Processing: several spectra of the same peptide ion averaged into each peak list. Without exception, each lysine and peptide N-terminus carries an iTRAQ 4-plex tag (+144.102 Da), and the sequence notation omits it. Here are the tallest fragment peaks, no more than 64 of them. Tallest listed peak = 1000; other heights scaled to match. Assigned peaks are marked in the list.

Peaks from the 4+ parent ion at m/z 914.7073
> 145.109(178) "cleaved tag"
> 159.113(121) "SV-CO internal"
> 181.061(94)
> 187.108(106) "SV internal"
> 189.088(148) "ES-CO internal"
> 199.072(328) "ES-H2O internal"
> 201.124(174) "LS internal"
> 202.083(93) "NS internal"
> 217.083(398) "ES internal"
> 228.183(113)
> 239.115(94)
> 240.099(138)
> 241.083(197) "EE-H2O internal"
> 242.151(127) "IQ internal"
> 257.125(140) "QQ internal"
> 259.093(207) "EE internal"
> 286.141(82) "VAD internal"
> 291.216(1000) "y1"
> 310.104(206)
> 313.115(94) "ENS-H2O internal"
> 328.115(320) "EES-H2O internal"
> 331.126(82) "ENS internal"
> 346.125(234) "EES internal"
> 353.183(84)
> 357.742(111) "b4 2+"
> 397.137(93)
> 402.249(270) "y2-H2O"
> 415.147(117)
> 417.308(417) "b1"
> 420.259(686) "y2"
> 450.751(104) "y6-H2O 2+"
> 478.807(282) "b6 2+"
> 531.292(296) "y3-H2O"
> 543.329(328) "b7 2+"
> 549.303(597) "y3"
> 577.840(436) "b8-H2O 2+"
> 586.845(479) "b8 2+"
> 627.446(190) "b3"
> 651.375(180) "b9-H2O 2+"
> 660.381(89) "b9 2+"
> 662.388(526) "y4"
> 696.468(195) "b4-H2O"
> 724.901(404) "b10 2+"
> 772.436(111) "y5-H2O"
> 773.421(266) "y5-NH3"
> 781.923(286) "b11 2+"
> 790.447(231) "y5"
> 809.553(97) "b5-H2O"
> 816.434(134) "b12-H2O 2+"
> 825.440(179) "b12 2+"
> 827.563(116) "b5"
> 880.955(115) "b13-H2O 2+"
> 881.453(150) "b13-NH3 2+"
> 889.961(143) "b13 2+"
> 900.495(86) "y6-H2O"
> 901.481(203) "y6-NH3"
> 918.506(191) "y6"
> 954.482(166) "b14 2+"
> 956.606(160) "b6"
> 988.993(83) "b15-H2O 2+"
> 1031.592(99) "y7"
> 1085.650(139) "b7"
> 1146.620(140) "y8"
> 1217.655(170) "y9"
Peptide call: KPLSIEESFENSEESEESVADIQQLEEK
Chance of being right: 99%
Modifications: only the fixed ones
Formula: C148[13C]9H251N36[15N]3O60
Cleavages seen: 22 of 27
Order not fixed by the main ion series: P2-L3, S15-V19

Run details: Organism(s): Plasmodium falciparum. Peptide fragmentation: HCD.